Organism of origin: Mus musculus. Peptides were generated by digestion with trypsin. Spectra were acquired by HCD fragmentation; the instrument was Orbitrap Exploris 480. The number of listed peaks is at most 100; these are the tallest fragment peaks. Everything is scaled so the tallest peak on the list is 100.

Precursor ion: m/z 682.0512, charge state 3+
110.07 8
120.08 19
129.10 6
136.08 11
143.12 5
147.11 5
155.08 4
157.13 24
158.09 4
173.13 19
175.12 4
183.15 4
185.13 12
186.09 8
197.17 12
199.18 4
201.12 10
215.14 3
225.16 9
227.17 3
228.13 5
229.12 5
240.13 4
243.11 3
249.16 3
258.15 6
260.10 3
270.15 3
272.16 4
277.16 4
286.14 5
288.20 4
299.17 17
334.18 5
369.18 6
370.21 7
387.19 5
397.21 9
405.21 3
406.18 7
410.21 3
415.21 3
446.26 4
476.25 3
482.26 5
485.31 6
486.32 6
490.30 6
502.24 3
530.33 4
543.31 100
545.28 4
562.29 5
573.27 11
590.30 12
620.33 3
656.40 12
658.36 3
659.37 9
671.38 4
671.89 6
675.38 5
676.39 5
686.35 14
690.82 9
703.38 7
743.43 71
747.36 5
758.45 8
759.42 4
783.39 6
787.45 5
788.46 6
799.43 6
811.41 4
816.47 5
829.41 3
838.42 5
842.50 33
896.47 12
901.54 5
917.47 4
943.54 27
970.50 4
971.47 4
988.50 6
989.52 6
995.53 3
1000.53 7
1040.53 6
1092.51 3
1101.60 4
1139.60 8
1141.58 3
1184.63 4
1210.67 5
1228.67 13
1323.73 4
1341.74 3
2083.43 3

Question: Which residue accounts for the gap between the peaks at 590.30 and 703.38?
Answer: Gap 113.08: leucine or isoleucine (L/I), residue mass 113.08.

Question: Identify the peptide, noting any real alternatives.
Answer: ALNAGYILN(deam)GLTVSIPGLEK
Probability: 98%
Next best: nothing close

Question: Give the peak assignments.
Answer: 129.10 (y1-H2O+), 136.08 (imm. Y), 147.11 (y1+), 155.08 (internal-PG), 157.13 (a2+), 158.09 (internal-NA-CO), 173.13 (internal-TV-CO), 185.13 (b2+), 186.09 (internal-NA), 199.18 (internal-IL-CO), 201.12 (internal-TV), 215.14 (internal-LT), 227.17 (internal-IL), 228.13 (internal-LN), 229.12 (internal-LN(deam)), 243.11 (internal-NAG), 249.16 (internal-YI-CO), 258.15 (y2-H2O+), 272.16 (y5++), 277.16 (internal-YI), 286.14 (internal-LN(deam)G), 299.17 (b3+), 334.18 (internal-GYI), 370.21 (b4+), 387.19 (internal-N(deam)GLT), 397.21 (internal-PGLE), 405.21 (internal-AGYI), 406.18 (internal-NAGY), 410.21 (b5-NH3+), 446.26 (y4+), 543.31 (y5+), 562.29 (a6+), 573.27 (b6-NH3+), 590.30 (b6+), 656.40 (y6+), 671.38 (y13++), 671.89 (y13++ 13C), 676.39 (prec-NH3+++), 686.35 (b7-NH3+), 703.38 (b7+), 743.43 (y7+), 788.46 (a8+), 799.43 (b8-NH3+), 816.47 (b8+), 842.50 (y8+), 943.54 (y9+), 970.50 (b10-H2O+), 971.47 (b10-NH3+), 988.50 (b10+), 1101.60 (b11+), 1184.63 (b12-H2O+), 1210.67 (y12-H2O+), 1228.67 (y12+), 1323.73 (y13-H2O+), 1341.74 (y13+)

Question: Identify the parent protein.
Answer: Coatomer subunit gamma-1 (Copg1, Q9QZE5), residues 541 to 560.

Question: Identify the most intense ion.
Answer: The m/z 543.31 peak is y5+, meaning the last 5 residues (PGLEK), charge 1+.

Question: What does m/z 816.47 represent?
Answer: The signal at m/z 816.47 is annotated b8+: the first 8 residues (ALNAGYIL), charge 1+.